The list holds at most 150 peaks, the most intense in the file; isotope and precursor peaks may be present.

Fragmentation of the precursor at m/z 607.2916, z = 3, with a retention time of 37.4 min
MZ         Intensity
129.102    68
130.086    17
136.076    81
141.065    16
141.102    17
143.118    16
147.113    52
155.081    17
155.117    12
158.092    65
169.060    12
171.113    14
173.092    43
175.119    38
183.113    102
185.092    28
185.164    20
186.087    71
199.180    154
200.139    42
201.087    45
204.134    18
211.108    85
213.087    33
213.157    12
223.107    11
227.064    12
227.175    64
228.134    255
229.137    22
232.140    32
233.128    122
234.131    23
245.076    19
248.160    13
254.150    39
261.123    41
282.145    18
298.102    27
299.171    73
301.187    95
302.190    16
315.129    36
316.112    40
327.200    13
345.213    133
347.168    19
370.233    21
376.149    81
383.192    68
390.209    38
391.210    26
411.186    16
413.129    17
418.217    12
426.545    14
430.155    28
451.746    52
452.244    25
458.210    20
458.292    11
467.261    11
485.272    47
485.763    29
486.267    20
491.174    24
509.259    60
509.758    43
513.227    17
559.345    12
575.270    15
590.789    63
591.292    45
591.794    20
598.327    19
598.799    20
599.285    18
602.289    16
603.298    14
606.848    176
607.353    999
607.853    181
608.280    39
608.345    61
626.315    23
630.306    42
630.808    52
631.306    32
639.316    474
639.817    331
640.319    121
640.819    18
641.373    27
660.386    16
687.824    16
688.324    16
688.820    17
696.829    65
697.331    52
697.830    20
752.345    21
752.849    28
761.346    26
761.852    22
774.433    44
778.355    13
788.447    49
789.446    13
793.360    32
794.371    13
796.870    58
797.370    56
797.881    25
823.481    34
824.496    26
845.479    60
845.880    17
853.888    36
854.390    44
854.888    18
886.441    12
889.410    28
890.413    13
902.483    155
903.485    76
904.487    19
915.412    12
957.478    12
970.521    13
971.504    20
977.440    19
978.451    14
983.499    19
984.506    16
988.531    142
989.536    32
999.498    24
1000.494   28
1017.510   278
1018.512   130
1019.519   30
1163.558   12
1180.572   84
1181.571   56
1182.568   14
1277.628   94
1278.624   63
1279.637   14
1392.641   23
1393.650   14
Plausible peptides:
1) INAEDPYN[Deamidated]NFRPSPGK, probability 0.99
Calculated mass: 1818.8537 Da | Precursor error: -0.4 ppm | Explained intensity: 60% | Backbone bonds with an ion: 14 of 15 | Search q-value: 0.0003 | Order not fixed by the main ion series: P12-S13
Explained peaks:
* 639.32 = y11(2+)
* 639.82 = y11(2+) 13C
* 1017.51 = y9
* 228.13 = b2
* 902.48 = y8
* 1018.51 = y9 13C
* 233.13 = internal PY-28
* 640.32 = y11(2+) 13C2
* 301.19 = y3
* 1277.63 = y11
* 211.11 = b2-17
* 1180.57 = y10
* 136.08 = immonium Y
* 376.15 = internal DPY
* 903.49 = y8 13C
* 299.17 = b3
* 186.09 = internal NA
* 129.10 = y1-18
* 158.09 = internal NA-28
* 696.83 = y12(2+)
* 590.79 = y10(2+)
* 1278.62 = y11 13C
* 509.26 = y9(2+)
* 796.87 = y14(2+)
* 1181.57 = y10 13C
* 797.37 = y14(2+) 13C
* 147.11 = y1
* 630.81 = y11-17(2+)
* 451.75 = y8(2+)
* 697.33 = y12(2+) 13C
* 788.45 = y7
* 485.27 = y5
* 201.09 = internal AE
* 591.29 = y10(2+) 13C
* 854.39 = y15(2+) 13C
* 173.09 = internal AE-28
* 509.76 = y9(2+) 13C
* 200.14 = a2
* 630.31 = y11-18(2+)
* 261.12 = internal PY
* 316.11 = internal AED
* 853.89 = y15(2+)
* 315.13 = internal NAE
* 213.09 = internal DP
* 793.36 = internal PYN[Deamidated]NFR
* 631.31 = y11-17(2+) 13C
* 1019.52 = y9 13C2
* 752.85 = y13-18(2+) 13C
* 1000.49 = y9-18 13C
* 430.16 = internal NAED
* 185.09 = internal PS
* 641.37 = y6
* 298.10 = internal AED-18
* 761.35 = y13(2+)
* 452.24 = y8(2+) 13C
* 999.50 = y9-18
* 491.17 = internal DPYN[Deamidated]
* 1392.64 = y12
* 234.13 = internal PY-28 13C
* 229.14 = b2 13C
* 761.85 = y13(2+) 13C
* 752.35 = y13-18(2+)
* 591.79 = y10(2+) 13C2
* 697.83 = y12(2+) 13C2
* 245.08 = internal ED
* 904.49 = y8 13C2
* 282.15 = b3-17
* 204.13 = y2
* 640.82 = y11(2+) 13C3
* 854.89 = y15(2+) 13C2
* 155.08 = internal PG
* 130.09 = y1-17
* 688.82 = y12-18(2+) 13C2
* 411.19 = b4-17
* 688.32 = y12-18(2+) 13C
* 687.82 = y12-18(2+)
* 302.19 = y3 13C
* 1182.57 = y10 13C2
* 1393.65 = y12 13C
* 1279.64 = y11 13C2
* 789.45 = y7 13C
* 794.37 = internal PYN[Deamidated]NFR 13C
* 418.22 = internal NFR
* 227.06 = internal ED-18
* 467.26 = y5-18

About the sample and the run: Species sampled: Maribacter sp. MAR_2009_72. Recorded for this sample: strain: MAR_2009_72 (DSM 29384); material: cells; medium: HaHa_100V with 0.3 g/L casamino acids; treatment: galactose; dose: 2 g/L; time: harvest at OD600 0.25. Peptides were generated by digestion with trypsin. Spectra were recorded on Q Exactive HF using HCD fragmentation.